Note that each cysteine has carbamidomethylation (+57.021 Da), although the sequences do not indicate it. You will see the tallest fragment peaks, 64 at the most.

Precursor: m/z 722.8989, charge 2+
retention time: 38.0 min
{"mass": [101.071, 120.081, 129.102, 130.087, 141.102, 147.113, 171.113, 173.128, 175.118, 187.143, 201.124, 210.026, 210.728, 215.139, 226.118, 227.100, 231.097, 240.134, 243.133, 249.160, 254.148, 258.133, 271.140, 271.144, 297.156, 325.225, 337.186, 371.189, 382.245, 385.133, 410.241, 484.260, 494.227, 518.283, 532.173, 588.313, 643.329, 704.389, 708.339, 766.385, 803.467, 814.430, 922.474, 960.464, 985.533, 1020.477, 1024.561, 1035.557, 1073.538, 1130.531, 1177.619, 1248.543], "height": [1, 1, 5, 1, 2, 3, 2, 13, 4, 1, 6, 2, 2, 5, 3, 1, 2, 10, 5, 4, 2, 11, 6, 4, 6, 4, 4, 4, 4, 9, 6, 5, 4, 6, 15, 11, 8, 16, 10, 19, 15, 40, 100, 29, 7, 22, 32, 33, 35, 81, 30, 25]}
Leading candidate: GIPAAIGVTNYNVR
How sure: 90%
Modifications: none | Elemental formula: C64H105N19O19 | Explained intensity: 27% | Source protein: Uncharacterized protein (CHLRE_10g443350v5, A0A2K3DAN2) | Protein positions: 995-1008 | Protein's organism: Chlamydomonas reinhardtii | Observed mass: 1443.783 Da
Fragment ions:
ion	m/z
y8	922.47
y9	1035.56
y6	766.39
int PAA	240.13
b5	410.24
y9++	518.28
y1	175.12
a5	382.25
b2	171.11

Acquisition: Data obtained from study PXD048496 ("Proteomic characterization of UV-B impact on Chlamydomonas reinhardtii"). Source organism: Chlamydomonas reinhardtii. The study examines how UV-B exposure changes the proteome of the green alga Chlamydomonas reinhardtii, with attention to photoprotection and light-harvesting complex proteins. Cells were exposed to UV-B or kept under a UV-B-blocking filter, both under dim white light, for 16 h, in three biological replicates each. Experimental condition: material: cells, membrane-enriched pellet; treatment: UV-B; time: 16 h; medium: High Salt Medium. Proteolysis: trypsin. MS/MS acquired on Q Exactive HF.